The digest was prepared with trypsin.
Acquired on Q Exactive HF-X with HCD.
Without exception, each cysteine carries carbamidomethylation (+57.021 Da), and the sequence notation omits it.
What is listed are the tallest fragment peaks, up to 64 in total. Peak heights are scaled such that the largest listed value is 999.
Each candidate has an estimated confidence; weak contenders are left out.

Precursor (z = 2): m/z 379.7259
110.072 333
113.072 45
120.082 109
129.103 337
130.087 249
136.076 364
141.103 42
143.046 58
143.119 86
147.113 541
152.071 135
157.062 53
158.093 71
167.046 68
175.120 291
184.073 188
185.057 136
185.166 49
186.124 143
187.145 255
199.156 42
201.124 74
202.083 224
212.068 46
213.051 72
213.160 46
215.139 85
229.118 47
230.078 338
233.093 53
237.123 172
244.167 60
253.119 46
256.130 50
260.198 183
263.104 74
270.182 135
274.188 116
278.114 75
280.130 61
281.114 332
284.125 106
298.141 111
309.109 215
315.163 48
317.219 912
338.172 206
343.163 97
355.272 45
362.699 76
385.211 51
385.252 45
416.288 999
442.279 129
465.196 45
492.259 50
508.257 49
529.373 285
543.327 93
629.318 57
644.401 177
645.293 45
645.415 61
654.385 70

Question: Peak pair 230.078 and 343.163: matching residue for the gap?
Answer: That is a gap of 113.085, so it matches leucine or isoleucine (L/I) (residue mass 113.084).

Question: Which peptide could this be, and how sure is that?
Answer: NDIGVLK
Confidence: fairly high, 95%

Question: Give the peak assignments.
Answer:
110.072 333 unassigned
113.072 45 unassigned
120.082 109 unassigned
129.103 337 y1-H2O
130.087 249 y1-NH3
136.076 364 unassigned
141.103 42 unassigned
143.046 58 unassigned
143.119 86 unassigned
147.113 541 y1
152.071 135 unassigned
157.062 53 unassigned
158.093 71 unassigned
167.046 68 unassigned
175.120 291 unassigned
184.073 188 unassigned
185.057 136 unassigned
185.166 49 unassigned
186.124 143 unassigned
187.145 255 unassigned
199.156 42 unassigned
201.124 74 unassigned
202.083 224 a2
212.068 46 b2-H2O
213.051 72 b2-NH3
213.160 46 unassigned
215.139 85 unassigned
229.118 47 unassigned
230.078 338 b2
233.093 53 unassigned
237.123 172 unassigned
244.167 60 unassigned
253.119 46 unassigned
256.130 50 unassigned
260.198 183 y2
263.104 74 unassigned
270.182 135 int. IGV
274.188 116 unassigned
278.114 75 unassigned
280.130 61 unassigned
281.114 332 unassigned
284.125 106 unassigned
298.141 111 unassigned
309.109 215 unassigned
315.163 48 unassigned
317.219 912 unassigned
338.172 206 unassigned
343.163 97 b3
355.272 45 unassigned
362.699 76 unassigned
385.211 51 int. DIGV
385.252 45 unassigned
416.288 999 y4
442.279 129 unassigned
465.196 45 unassigned
492.259 50 unassigned
508.257 49 unassigned
529.373 285 y5
543.327 93 unassigned
629.318 57 unassigned
644.401 177 y6
645.293 45 unassigned
645.415 61 unassigned
654.385 70 unassigned

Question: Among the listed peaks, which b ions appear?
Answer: b2 and b3.

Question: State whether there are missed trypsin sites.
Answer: Count: 0.

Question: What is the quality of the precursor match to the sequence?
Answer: The calculated value is m/z 379.7240, and the resulting error is +5.1 ppm.

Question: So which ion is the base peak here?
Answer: m/z 416.288 is identified as y4, representing the last 4 residues (GVLK), charge 1+.